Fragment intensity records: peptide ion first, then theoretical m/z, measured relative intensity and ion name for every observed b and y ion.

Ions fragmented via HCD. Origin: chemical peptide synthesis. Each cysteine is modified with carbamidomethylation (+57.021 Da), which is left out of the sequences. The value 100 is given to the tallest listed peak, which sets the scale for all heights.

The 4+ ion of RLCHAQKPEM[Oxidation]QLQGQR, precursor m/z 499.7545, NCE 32
m/z = 175.1190 | rel = 10 | ann = y1
m/z = 244.6324 | rel = 2 | ann = y4²⁺
m/z = 270.1924 | rel = 2 | ann = b2
m/z = 284.1447 | rel = 21 | ann = b4²⁺
m/z = 301.1745 | rel = 2 | ann = y5²⁺
m/z = 303.1775 | rel = 3 | ann = y2
m/z = 319.6632 | rel = 7 | ann = b5²⁺
m/z = 360.1990 | rel = 45 | ann = y3
m/z = 365.2037 | rel = 1 | ann = y6²⁺
m/z = 374.1942 | rel = 1 | ann = b9³⁺
m/z = 383.6925 | rel = 7 | ann = b6²⁺
m/z = 423.2060 | rel = 4 | ann = b10³⁺
m/z = 430.2231 | rel = 11 | ann = b3
m/z = 438.7214 | rel = 1 | ann = y7²⁺
m/z = 447.7400 | rel = 3 | ann = b7²⁺
m/z = 465.8922 | rel = 14 | ann = b11³⁺
m/z = 477.2454 | rel = 2 | ann = y12³⁺
m/z = 488.2576 | rel = 100 | ann = y4
m/z = 503.5869 | rel = 8 | ann = b12³⁺
m/z = 522.9317 | rel = 1 | ann = y13³⁺
m/z = 546.2731 | rel = 2 | ann = b13³⁺
m/z = 551.7691 | rel = 5 | ann = y9²⁺
m/z = 560.7877 | rel = 8 | ann = b9²⁺
m/z = 567.2820 | rel = 15 | ann = b4
m/z = 601.3416 | rel = 30 | ann = y5
m/z = 615.8166 | rel = 4 | ann = y10²⁺
m/z = 634.3054 | rel = 7 | ann = b10²⁺
m/z = 638.3192 | rel = 5 | ann = b5
m/z = 679.8459 | rel = 2 | ann = y11²⁺
m/z = 698.3347 | rel = 19 | ann = b11²⁺
m/z = 715.3644 | rel = 6 | ann = y12²⁺
m/z = 729.4002 | rel = 8 | ann = y6
m/z = 754.8766 | rel = 4 | ann = b12²⁺
m/z = 766.3777 | rel = 7 | ann = b6
m/z = 894.4727 | rel = 3 | ann = b7
m/z = 1005.4782 | rel = 1 | ann = y8
m/z = 1102.5310 | rel = 4 | ann = y9

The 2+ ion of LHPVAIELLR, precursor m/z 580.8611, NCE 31
m/z = 175.1190 | rel = 4 | ann = y1
m/z = 251.1503 | rel = 74 | ann = b2
m/z = 401.2871 | rel = 2 | ann = y3
m/z = 455.7896 | rel = 9 | ann = y8²⁺
m/z = 524.3191 | rel = 7 | ann = y9²⁺
m/z = 530.3297 | rel = 1 | ann = y4
m/z = 643.4138 | rel = 2 | ann = y5
m/z = 714.4509 | rel = 7 | ann = y6
m/z = 813.5193 | rel = 4 | ann = y7
m/z = 910.5720 | rel = 100 | ann = y8

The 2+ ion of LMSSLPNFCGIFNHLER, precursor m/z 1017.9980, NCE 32
m/z = 175.1190 | rel = 7 | ann = y1
m/z = 245.1318 | rel = 21 | ann = b2
m/z = 304.1616 | rel = 7 | ann = y2
m/z = 332.1638 | rel = 6 | ann = b3
m/z = 417.2456 | rel = 6 | ann = y3
m/z = 419.1959 | rel = 9 | ann = b4
m/z = 532.2800 | rel = 3 | ann = b5
m/z = 554.3045 | rel = 7 | ann = y4
m/z = 646.8138 | rel = 4 | ann = y10²⁺
m/z = 668.3475 | rel = 9 | ann = y5
m/z = 703.8353 | rel = 4 | ann = y11²⁺
m/z = 752.3617 | rel = 58 | ann = y12²⁺
m/z = 808.9037 | rel = 8 | ann = y13²⁺
m/z = 815.4158 | rel = 16 | ann = y6
m/z = 852.4197 | rel = 2 | ann = y14²⁺
m/z = 895.9358 | rel = 2 | ann = y15²⁺
m/z = 928.4999 | rel = 3 | ann = y7
m/z = 961.4560 | rel = 2 | ann = y16²⁺
m/z = 985.5214 | rel = 18 | ann = y8
m/z = 1145.5520 | rel = 22 | ann = y9
m/z = 1292.6205 | rel = 13 | ann = y10
m/z = 1406.6633 | rel = 9 | ann = y11
m/z = 1503.7162 | rel = 100 | ann = y12
m/z = 1616.8002 | rel = 3 | ann = y13
m/z = 1703.8323 | rel = 2 | ann = y14
m/z = 1790.8643 | rel = 3 | ann = y15

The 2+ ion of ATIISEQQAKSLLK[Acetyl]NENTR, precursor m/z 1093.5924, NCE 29
m/z = 175.1190 | rel = 5 | ann = y1
m/z = 286.1761 | rel = 34 | ann = b3
m/z = 390.2096 | rel = 18 | ann = y3
m/z = 399.2602 | rel = 28 | ann = b4
m/z = 486.2922 | rel = 8 | ann = b5
m/z = 519.2521 | rel = 17 | ann = y4
m/z = 615.3348 | rel = 18 | ann = b6
m/z = 633.2951 | rel = 41 | ann = y5
m/z = 743.3934 | rel = 7 | ann = b7
m/z = 786.4286 | rel = 8 | ann = y13²⁺
m/z = 803.4006 | rel = 40 | ann = y6
m/z = 850.9500 | rel = 6 | ann = y14²⁺
m/z = 871.4520 | rel = 17 | ann = b8
m/z = 894.4659 | rel = 30 | ann = y15²⁺
m/z = 916.4847 | rel = 52 | ann = y7
m/z = 942.4891 | rel = 23 | ann = b9
m/z = 951.0080 | rel = 29 | ann = y16²⁺
m/z = 1007.5500 | rel = 7 | ann = y17²⁺
m/z = 1029.5687 | rel = 30 | ann = y8
m/z = 1116.6007 | rel = 100 | ann = y9
m/z = 1157.6161 | rel = 14 | ann = b11
m/z = 1244.6957 | rel = 50 | ann = y10
m/z = 1270.7002 | rel = 7 | ann = b12
m/z = 1315.7328 | rel = 57 | ann = y11
m/z = 1443.7914 | rel = 30 | ann = y12
m/z = 1571.8500 | rel = 9 | ann = y13
m/z = 1787.9246 | rel = 19 | ann = y15

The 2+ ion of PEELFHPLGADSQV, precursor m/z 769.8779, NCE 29
m/z = 118.0863 | rel = 3 | ann = y1
m/z = 227.1026 | rel = 39 | ann = b2
m/z = 246.1448 | rel = 14 | ann = y2
m/z = 333.1768 | rel = 9 | ann = y3
m/z = 356.1452 | rel = 36 | ann = b3
m/z = 448.2038 | rel = 4 | ann = y4
m/z = 469.2293 | rel = 20 | ann = b4
m/z = 510.7611 | rel = 4 | ann = b9²⁺
m/z = 546.2797 | rel = 8 | ann = b10²⁺
m/z = 576.2624 | rel = 10 | ann = y6
m/z = 603.7931 | rel = 32 | ann = b11²⁺
m/z = 616.2977 | rel = 20 | ann = b5
m/z = 647.3091 | rel = 31 | ann = b12²⁺
m/z = 689.3464 | rel = 5 | ann = y7
m/z = 711.3384 | rel = 34 | ann = b13²⁺
m/z = 753.3566 | rel = 100 | ann = b6
m/z = 786.3992 | rel = 77 | ann = y8
m/z = 923.4581 | rel = 16 | ann = y9
m/z = 963.4935 | rel = 23 | ann = b8
m/z = 1020.5149 | rel = 13 | ann = b9
m/z = 1070.5265 | rel = 10 | ann = y10
m/z = 1091.5520 | rel = 23 | ann = b10
m/z = 1183.6106 | rel = 12 | ann = y11
m/z = 1206.5790 | rel = 32 | ann = b11
m/z = 1293.6110 | rel = 34 | ann = b12
m/z = 1312.6532 | rel = 15 | ann = y12
m/z = 1421.6696 | rel = 7 | ann = b13
m/z = 1441.6958 | rel = 8 | ann = y13

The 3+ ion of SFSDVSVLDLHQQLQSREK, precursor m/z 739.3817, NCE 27
m/z = 147.1128 | rel = 2 | ann = y1
m/z = 235.1077 | rel = 28 | ann = b2
m/z = 322.1397 | rel = 5 | ann = b3
m/z = 437.1667 | rel = 9 | ann = b4
m/z = 519.2885 | rel = 2 | ann = y4
m/z = 536.2351 | rel = 4 | ann = b5
m/z = 577.3073 | rel = 4 | ann = y9²⁺
m/z = 633.8493 | rel = 11 | ann = y10²⁺
m/z = 647.3471 | rel = 3 | ann = y5
m/z = 691.3628 | rel = 8 | ann = y11²⁺
m/z = 722.3356 | rel = 1 | ann = b7
m/z = 747.9048 | rel = 20 | ann = y12²⁺
m/z = 760.4312 | rel = 2 | ann = y6
m/z = 797.4390 | rel = 13 | ann = y13²⁺
m/z = 840.9550 | rel = 77 | ann = y14²⁺
m/z = 888.4897 | rel = 3 | ann = y7
m/z = 890.4892 | rel = 24 | ann = y15²⁺
m/z = 948.0027 | rel = 21 | ann = y16²⁺
m/z = 991.5187 | rel = 100 | ann = y17²⁺
m/z = 1016.5483 | rel = 5 | ann = y8
m/z = 1153.6073 | rel = 3 | ann = y9
m/z = 1266.6913 | rel = 2 | ann = y10
m/z = 1381.7183 | rel = 2 | ann = y11
m/z = 1494.8024 | rel = 1 | ann = y12